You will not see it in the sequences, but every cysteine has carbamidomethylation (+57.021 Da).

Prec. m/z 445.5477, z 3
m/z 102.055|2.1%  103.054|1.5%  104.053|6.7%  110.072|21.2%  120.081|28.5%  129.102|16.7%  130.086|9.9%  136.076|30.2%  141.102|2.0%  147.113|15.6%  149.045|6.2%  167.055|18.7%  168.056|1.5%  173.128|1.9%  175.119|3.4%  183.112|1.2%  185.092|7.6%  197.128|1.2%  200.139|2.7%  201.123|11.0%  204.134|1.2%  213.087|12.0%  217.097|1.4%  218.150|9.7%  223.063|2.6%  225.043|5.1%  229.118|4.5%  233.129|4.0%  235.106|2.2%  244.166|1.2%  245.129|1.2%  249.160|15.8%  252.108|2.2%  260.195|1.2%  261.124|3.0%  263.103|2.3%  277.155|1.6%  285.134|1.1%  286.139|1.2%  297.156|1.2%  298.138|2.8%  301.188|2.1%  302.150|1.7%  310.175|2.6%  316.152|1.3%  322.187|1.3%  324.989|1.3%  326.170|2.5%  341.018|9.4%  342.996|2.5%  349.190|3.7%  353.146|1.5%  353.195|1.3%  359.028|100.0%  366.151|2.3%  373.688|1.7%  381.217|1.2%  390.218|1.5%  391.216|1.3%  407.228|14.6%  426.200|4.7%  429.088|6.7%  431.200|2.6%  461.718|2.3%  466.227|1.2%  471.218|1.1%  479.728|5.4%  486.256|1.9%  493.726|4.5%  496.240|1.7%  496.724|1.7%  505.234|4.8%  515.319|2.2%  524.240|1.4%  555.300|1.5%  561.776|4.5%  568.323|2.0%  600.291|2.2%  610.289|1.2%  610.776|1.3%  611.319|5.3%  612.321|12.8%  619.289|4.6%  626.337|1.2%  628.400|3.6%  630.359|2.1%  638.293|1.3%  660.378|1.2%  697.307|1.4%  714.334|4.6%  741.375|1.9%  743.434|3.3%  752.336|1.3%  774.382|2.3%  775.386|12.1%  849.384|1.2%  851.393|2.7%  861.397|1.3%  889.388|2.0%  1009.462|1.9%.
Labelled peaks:
  147.11 y1
  218.15 y2
  349.19 y3
  600.29 y5
  714.33 y6
  851.39 y7
  426.20 y7^2+
  461.72 y8^2+
  1009.46 y9
  505.23 y9^2+
  561.78 y10^2+
  619.29 y11^2+
  213.09 b2
  326.17 b3
  849.38 b8
  493.73 b9^2+
  129.10 y1-H2O
  130.09 y1-NH3
  200.14 y2-H2O
  201.12 y2-NH3
  697.31 y6-NH3
  496.72 y9-NH3^2+
  610.29 y11-H2O^2+
  610.78 y11-NH3^2+
  466.23 b5-H2O
  302.15 b6-H2O^2+
  185.09 a2
  298.14 internal DLS-H2O
  316.15 internal DLS
  366.15 internal HNN
  104.05 immonium M
  110.07 immonium H
Likeliest peptide: PDLSAHNNHMAK
Estimated confidence: 0.99
Modifications: none
Elemental formula: C55H87N19O18S
Monoisotopic mass: 1333.6197 Da
Organism: Homo sapiens
Peptide ends: one end was not made by the enzyme

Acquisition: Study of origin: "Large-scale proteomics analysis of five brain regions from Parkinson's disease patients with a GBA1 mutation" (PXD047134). Organism: Homo sapiens. Proteins were subjected to digestion with trypsin. Spectra were acquired by HCD fragmentation; the instrument was Q Exactive HF.